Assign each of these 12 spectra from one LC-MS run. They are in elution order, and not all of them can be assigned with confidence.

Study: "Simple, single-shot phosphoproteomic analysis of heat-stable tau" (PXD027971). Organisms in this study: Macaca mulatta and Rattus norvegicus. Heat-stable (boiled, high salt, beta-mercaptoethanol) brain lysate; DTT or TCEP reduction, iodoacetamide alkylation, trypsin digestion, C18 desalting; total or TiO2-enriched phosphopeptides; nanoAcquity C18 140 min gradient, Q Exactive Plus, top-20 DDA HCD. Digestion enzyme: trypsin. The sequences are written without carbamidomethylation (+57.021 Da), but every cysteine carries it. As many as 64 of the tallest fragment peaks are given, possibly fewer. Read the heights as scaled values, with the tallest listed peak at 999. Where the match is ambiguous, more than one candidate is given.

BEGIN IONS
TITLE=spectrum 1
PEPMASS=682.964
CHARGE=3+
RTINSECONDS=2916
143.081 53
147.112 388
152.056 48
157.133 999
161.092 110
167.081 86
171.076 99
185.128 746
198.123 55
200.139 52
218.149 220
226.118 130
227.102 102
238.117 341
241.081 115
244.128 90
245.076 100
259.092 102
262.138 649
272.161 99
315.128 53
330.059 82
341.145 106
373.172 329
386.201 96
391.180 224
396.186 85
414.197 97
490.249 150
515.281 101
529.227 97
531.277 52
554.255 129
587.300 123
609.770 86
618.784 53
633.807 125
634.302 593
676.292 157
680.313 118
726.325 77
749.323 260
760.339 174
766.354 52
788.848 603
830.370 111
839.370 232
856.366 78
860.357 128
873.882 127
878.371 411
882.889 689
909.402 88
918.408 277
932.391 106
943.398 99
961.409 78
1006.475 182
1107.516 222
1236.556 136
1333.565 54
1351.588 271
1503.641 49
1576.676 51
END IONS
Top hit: LASTGSVDET[Phospho]KEN[Deamidated]GSVEDK, highly likely, 90%
Labelled peaks:
y1 147.112
y2 262.138
y3 391.180
y4 490.249
y6 634.302
y7 749.323
y8 878.371
b2 185.128
b3 272.161
y2-H2O 244.128
y3-H2O 373.172
y8-H2O 860.357
y11-H3PO4^2 609.770
y12-H3PO4 1333.565
y14-H3PO4^2 760.339
y15-H3PO4^2 788.848
y16-H3PO4^2 839.370
y17-H3PO4^2 882.889
y18-H3PO4^2 918.408
a2 157.133
DE internal 245.076

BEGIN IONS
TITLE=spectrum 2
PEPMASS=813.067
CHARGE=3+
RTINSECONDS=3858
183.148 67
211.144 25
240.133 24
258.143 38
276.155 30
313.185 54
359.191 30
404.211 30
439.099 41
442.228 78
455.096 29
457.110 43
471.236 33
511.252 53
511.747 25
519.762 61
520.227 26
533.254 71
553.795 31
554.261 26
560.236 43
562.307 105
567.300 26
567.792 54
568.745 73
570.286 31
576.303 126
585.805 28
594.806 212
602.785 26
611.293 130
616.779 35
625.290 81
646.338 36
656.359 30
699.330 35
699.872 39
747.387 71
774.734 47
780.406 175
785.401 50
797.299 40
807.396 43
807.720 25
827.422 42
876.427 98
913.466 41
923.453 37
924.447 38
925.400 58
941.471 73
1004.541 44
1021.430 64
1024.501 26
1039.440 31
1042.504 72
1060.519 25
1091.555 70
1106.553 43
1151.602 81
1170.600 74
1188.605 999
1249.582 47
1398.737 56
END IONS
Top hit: RKPVVS[Phospho]GSLFYTPKLEET[Phospho]PK at M+1, less likely, 20%; else RKPVVSGS[Phospho]LFYTPKLEET[Phospho]PK at M+1, less likely, 5%; else other, more likely than not, 75%
Labelled peaks for the leading candidate:
y7 924.447
y8^2 511.252
b6 747.387
b9 1004.541
b10 1151.602
b10^2 576.303
y19-H3PO4^2 1091.555
b10-H2O^2 567.300
b10-NH3^2 567.792

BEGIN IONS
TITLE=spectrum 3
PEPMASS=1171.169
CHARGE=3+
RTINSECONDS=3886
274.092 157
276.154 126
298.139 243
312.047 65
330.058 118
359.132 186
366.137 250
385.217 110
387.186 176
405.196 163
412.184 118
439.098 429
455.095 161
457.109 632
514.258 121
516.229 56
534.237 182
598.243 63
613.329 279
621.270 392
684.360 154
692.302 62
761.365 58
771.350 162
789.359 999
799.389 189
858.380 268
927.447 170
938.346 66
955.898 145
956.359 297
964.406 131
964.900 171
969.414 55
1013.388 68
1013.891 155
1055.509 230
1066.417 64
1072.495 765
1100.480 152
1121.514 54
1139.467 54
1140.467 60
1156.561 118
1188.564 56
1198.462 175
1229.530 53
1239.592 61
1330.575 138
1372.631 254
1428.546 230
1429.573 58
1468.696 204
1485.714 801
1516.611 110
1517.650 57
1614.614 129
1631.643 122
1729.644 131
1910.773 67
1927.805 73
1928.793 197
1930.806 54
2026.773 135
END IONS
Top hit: GKQAEVADQQTTDLPAEN[Deamidated]GETENQS[Phospho]PASEEEK, highly likely, 85%; else other, less likely, 15%
Labelled peaks:
y2 276.154
y3 405.196
y4 534.237
y5 621.270
y6 692.302
y7 789.359
y8 956.359
y10 1198.462
y12 1428.546
y14 1614.614
y15 1729.644
y18 2026.773
y18^2 1013.891
b4 385.217
b5 514.258
b6 613.329
b7 684.360
b8 799.389
b9 927.447
b10 1055.509
b11 1156.561
b13 1372.631
b14 1485.714
y3-H2O 387.186
y4-H2O 516.229
y7-H2O 771.350
y8-H3PO4 858.380
y8-H2O 938.346
y9-H2O 1066.417
y10-H3PO4 1100.480
y11-H3PO4 1229.530
y12-H3PO4 1330.575
y14-H3PO4 1516.611
y15-H3PO4 1631.643
y18-H3PO4 1928.793
y18-H3PO4^2 964.900
b12-H2O 1239.592
b14-NH3 1468.696
PAE internal 298.139

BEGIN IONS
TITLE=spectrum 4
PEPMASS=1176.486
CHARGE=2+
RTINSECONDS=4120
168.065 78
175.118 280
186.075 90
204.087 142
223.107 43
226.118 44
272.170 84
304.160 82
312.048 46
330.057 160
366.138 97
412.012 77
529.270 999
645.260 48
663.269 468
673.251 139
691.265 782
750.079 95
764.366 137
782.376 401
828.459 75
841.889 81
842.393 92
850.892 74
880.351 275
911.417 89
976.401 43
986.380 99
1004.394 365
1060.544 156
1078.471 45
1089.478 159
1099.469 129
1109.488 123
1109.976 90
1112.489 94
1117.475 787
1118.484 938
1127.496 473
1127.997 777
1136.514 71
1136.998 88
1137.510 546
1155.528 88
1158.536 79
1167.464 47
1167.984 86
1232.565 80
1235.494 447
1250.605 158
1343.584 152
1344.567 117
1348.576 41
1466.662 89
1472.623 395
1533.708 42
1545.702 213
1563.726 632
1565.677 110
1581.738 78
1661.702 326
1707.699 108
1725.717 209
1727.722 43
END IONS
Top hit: SYTSDHPSELPEEPSS[Phospho]PQER, highly likely, 90%; else SYTSDHPSELPEEPS[Phospho]SPQER, less likely, 10%
Labelled peaks for the leading candidate:
y1 175.118
y2 304.160
y4 529.270
y7 880.351
y10 1235.494
y11 1348.576
y14 1661.702
b6 691.265
b9 1004.394
b10 1117.475
b12 1343.584
b13 1472.623
y7-H3PO4 782.376
y8-H3PO4 911.417
y10-H3PO4 1137.510
y11-H3PO4 1250.605
y13-H3PO4 1466.662
y14-H3PO4 1563.726
y15-H3PO4^2 850.892
b6-H2O 673.251
b9-H2O 986.380
b10-H2O 1099.469
b16-H3PO4 1725.717
a2 223.107
a6 663.269
a9 976.401
a10 1089.478
p-H3PO4^2 1127.496
p-H2O^2 1167.464
p-NH3^2 1167.984
PQ internal 226.118
b10 isotope 1118.484
p-H3PO4^2 isotope 1127.997

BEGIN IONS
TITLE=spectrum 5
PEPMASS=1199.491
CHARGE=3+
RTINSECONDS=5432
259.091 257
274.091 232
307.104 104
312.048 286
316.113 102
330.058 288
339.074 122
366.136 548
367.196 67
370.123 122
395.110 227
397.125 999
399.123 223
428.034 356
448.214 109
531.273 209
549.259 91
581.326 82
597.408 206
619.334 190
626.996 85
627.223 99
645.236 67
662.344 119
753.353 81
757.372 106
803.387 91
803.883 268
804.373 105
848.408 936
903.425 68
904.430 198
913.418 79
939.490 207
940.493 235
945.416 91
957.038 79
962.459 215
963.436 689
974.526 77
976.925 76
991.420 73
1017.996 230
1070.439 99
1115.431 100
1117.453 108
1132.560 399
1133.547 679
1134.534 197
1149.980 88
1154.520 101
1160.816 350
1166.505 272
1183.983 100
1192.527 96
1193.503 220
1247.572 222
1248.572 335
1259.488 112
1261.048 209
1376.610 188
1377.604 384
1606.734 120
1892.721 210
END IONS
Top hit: EEEEGAFGEHGSQGT[Phospho]YSDTKENGIN[Deamidated]GELTSADR at M+1, about even, 60%; else EEEEGAFGEHGSQGT[Phospho]YSDTKEN[Deamidated]GINGELTSADR at M+1, less likely, 30%
Labelled peaks for the leading candidate:
y4 448.214
y5 549.259
y6 662.344
y8 848.408
y9 963.436
y11 1133.547
y12 1247.572
y13 1376.610
y15^2 803.387
y17^2 904.430
b2 259.091
b6 645.236
b10 1115.431
b12 1259.488
y9-H2O 945.416
b3-H2O 370.123
b6-H2O 627.223
b18-H3PO4 1892.721
p-H3PO4^3 1166.505
EEG internal 316.113
y15^2 isotope 803.883
y12 isotope 1248.572
y13 isotope 1377.604

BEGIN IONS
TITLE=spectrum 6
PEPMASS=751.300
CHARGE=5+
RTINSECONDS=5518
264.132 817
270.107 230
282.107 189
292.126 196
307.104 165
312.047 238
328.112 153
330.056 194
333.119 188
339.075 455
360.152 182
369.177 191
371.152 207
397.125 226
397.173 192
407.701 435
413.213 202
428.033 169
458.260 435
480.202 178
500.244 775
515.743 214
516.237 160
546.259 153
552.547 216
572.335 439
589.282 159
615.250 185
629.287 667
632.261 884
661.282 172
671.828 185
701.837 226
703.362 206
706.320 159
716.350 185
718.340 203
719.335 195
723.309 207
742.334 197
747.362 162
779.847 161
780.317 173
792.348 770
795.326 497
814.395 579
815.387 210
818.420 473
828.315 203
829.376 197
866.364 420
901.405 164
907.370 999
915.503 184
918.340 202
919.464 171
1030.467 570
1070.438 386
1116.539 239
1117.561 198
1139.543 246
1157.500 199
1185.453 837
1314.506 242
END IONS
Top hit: TPGDFNYAYQKPESTTES[Phospho]PDEEDYDYESHEK at M+1, about even, 50%; else TPGDFNYAYQKPES[Phospho]TTESPDEEDYDYESHEK at M+1, less likely, 15%; else TPGDFNYAYQKPESTT[Phospho]ESPDEEDYDYESHEK at M+1, less likely, 10%; else TPGDFNYAYQKPEST[Phospho]TESPDEEDYDYESHEK at M+1, less likely, 10%; else other, less likely, 15%
Labelled peaks for the leading candidate:
y3 413.213
y4 500.244
y5 629.287
y6 792.348
y7 907.370
y8 1070.438
y9 1185.453
y10 1314.506
y13^2 828.315
y13^3 552.547
b4 371.152
b6 632.261
b7 795.326
b8 866.364
PGD internal 270.107

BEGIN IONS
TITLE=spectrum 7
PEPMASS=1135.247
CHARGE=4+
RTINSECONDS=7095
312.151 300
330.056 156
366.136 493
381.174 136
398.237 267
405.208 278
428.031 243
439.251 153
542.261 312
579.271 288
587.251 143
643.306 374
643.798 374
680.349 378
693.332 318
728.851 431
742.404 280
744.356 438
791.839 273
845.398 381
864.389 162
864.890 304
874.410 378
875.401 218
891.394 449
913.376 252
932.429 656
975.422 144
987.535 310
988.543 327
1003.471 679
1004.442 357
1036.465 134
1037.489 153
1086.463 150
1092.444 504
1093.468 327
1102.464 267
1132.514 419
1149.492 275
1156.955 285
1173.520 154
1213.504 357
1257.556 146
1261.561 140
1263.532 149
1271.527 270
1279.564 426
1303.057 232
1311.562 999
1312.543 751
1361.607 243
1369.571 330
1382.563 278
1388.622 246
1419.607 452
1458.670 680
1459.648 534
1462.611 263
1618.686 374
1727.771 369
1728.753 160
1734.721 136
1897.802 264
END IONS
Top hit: EISS[Phospho]PSS[Phospho]PVKVEVTVTDPVLESM[Oxidation]SEDCPTQEASTTTHTER at M+1, less likely, 25%; else EIS[Phospho]SPSS[Phospho]PVKVEVTVTDPVLESM[Oxidation]SEDCPTQEASTTTHTER at M+1, less likely, 20%; else EIS[Phospho]S[Phospho]PSSPVKVEVTVTDPVLESM[Oxidation]SEDCPTQEASTTTHTER at M+1, less likely, 15%; else EISSPS[Phospho]S[Phospho]PVKVEVTVTDPVLESM[Oxidation]SEDCPTQEASTTTHTER at M+1, less likely, 15%; else other, less likely, 25%
Labelled peaks for the leading candidate:
y3 405.208
y4 542.261
y5 643.306
y6 744.356
y7 845.398
y8 932.429
y9 1003.471
y10 1132.514
y12 1361.607
y13 1458.670
y14 1618.686
y17^2 975.422
y19^2 1092.444
y20^2 1156.955
y21^2 1213.504
y23^2 1311.562
y25^2 1419.607
b11 1271.527
y23-CH4SO^2 1279.564
y23-NH3^2 1303.057
b3-H2O 312.151
b12-H2O 1382.563
b14-H2O^2 791.839
b17-H2O 1897.802
PVLE internal 439.251

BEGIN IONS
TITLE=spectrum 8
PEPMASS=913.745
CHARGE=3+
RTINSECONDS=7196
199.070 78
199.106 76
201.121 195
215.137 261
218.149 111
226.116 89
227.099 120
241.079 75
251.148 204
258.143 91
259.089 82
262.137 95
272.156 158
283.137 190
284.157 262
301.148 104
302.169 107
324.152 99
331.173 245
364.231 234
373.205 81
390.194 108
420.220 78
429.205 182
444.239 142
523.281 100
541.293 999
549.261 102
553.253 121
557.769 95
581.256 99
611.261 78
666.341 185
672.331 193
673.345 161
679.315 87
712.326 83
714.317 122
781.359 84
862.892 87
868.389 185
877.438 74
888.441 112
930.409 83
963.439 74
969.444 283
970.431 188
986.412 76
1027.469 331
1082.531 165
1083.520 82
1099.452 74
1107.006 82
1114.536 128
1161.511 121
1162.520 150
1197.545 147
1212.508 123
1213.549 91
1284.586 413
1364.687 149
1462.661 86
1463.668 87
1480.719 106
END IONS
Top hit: N[Deamidated]GKQGFS[Phospho]DKESPVSDLTSDLYQDK, highly likely, 90%
Labelled peaks:
y2 262.137
y3 390.194
y4 553.253
y5 666.341
y6 781.359
y7 868.389
y8 969.444
y9 1082.531
y10 1197.545
y11 1284.586
y13 1480.719
b3 301.148
b4 429.205
y13-NH3 1463.668
y20-H3PO4^2 1107.006
b3-H2O 283.137
b11-H3PO4 1161.511
b11-H3PO4^2 581.256
b13-H3PO4^2 679.315
SPV internal 284.157
LTS internal 302.169
b11-H3PO4 isotope 1162.520

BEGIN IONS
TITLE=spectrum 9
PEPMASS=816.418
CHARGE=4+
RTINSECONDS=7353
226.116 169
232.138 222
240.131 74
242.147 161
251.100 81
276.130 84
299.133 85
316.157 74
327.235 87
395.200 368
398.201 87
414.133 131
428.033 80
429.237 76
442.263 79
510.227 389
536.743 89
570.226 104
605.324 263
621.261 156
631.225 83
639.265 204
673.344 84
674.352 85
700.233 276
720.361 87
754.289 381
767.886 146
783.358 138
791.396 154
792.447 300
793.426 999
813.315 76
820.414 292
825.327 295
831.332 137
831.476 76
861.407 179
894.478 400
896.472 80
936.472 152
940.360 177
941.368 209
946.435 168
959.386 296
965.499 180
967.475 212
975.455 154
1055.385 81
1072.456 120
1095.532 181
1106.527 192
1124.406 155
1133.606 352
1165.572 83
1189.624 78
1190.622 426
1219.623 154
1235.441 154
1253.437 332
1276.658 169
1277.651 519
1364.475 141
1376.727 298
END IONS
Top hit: AHSSPAS[Phospho]LQLGAGTLTASGVVSGPAATPAAQ[Deamidated]HLR, about even, 45%; else other, about even, 55%
Labelled peaks:
y7 793.426
y8 894.478
y9 965.499
y11 1133.606
y12 1190.622
y13 1277.651
y14 1376.727
y19^2 896.472
b6^2 276.130
b8 831.332
b9 959.386
b10 1072.456
b10^2 536.743
b7-H2O 700.233
b8-H2O 813.315
b9-H3PO4 861.407
b9-H2O 941.368
GPA internal 226.116
PAA internal 240.131
LGA internal 242.147

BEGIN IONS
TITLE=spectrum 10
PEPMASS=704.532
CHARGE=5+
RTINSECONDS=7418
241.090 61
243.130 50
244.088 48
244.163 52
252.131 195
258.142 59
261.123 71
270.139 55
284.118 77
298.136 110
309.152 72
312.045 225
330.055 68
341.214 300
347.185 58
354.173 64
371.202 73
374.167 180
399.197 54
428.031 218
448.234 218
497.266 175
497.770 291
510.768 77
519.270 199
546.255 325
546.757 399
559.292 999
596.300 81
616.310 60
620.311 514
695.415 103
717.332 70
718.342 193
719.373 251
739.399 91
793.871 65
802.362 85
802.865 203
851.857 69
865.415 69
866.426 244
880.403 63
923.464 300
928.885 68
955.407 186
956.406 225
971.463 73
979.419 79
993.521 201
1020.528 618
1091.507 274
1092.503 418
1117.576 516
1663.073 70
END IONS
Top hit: KPS[Phospho]PFLSPSGDHEAN[Deamidated]GPGETSLNPPGFVTATAEK at M+1, about even, 50%; else KPSPFLS[Phospho]PSGDHEANGPGETSLNPPGFVTATAEK at M+2, less likely, 5%; else other, about even, 45%
Labelled peaks for the leading candidate:
y3 347.185
y4 448.234
y5 519.270
y6 620.311
y7 719.373
y9 923.464
y10 1020.528
y10^2 510.768
y11 1117.576
y11^2 559.292
y12^2 616.310
b16^2 851.857
b18^2 928.885
y2-H2O 258.142
b7-H3PO4 739.399
b16-H3PO4^2 802.865
AN[Deamidated]G internal 244.088
PPG internal 252.131
PGE internal 284.118
NPP internal 309.152
PPGF internal 399.197

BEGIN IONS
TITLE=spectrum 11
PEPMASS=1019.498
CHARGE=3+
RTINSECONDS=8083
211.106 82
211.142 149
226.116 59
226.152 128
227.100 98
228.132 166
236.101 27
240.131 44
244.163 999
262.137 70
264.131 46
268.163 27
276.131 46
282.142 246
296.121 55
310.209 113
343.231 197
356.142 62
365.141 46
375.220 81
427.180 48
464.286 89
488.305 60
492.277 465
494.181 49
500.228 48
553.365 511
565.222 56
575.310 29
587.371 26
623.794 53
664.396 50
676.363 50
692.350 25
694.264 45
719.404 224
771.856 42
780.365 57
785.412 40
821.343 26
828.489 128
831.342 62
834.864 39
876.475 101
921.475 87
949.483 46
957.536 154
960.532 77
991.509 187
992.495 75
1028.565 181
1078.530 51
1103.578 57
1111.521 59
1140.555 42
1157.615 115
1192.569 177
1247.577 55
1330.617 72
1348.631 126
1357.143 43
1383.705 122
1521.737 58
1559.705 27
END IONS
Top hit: VQPPSPLPSS[Phospho]IDSNSSPEEAQ[Deamidated]FQPIVPK, highly likely, 90%
Labelled peaks:
y2 244.163
y3 343.231
y5 553.365
y7 828.489
y8 957.536
y9 1028.565
y10 1157.615
y12 1383.705
y12^2 692.350
b2 228.132
b7 719.404
y2-H2O 226.152
y6-NH3 664.396
b2-NH3 211.106
PL internal 211.142
QP internal 226.116
PE internal 227.100
PPS-H2O internal 264.131
FQ internal 276.131
PPS internal 282.142
PIV internal 310.209
PEE internal 356.142
PEEA internal 427.180
PPSPL internal 492.277

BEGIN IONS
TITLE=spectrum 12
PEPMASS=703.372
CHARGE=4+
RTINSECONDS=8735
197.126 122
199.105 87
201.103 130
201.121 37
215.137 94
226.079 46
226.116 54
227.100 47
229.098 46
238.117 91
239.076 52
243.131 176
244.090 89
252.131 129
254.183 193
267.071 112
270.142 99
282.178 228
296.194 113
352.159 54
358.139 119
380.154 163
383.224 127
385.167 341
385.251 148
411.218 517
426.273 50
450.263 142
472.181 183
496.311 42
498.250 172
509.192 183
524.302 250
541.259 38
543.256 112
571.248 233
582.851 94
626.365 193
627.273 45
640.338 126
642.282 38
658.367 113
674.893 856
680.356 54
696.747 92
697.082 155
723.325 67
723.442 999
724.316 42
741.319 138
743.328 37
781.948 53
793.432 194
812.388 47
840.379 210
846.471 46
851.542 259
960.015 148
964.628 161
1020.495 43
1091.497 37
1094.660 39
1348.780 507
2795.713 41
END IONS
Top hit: S[Phospho]VIEIPTAPMENVPSAEIKPQIPIR at M+1, highly likely, 90%; else S[Phospho]VIEIPTAPMEN[Deamidated]VPSAEIKPQIPIR, less likely, 10%
Labelled peaks for the leading candidate:
y3 385.251
y6 723.442
y7 851.542
y7^2 426.273
y8 964.628
y10^2 582.851
y11^2 626.365
y12 1348.780
y12^2 674.893
y12^3 450.263
y17^2 960.015
y17^3 640.338
b2 267.071
b3 380.154
b4 509.192
b3-H3PO4 282.178
b4-H3PO4 411.218
b5-H3PO4 524.302
b8-H3PO4 793.432
a2 239.076
a3 352.159
VP internal 197.126
PT internal 199.105
PM-CO internal 201.103
IE-CO internal 215.137
EN-H2O internal 226.079
PQ internal 226.116
PM internal 229.098
IE internal 243.131
EN internal 244.090
PTA-H2O internal 252.131
PTA internal 270.142
PME internal 358.139
IPTA internal 383.224
PSAE internal 385.167
PMEN internal 472.181
PSAEI internal 498.250
PMENV internal 571.248
PTAPME internal 627.273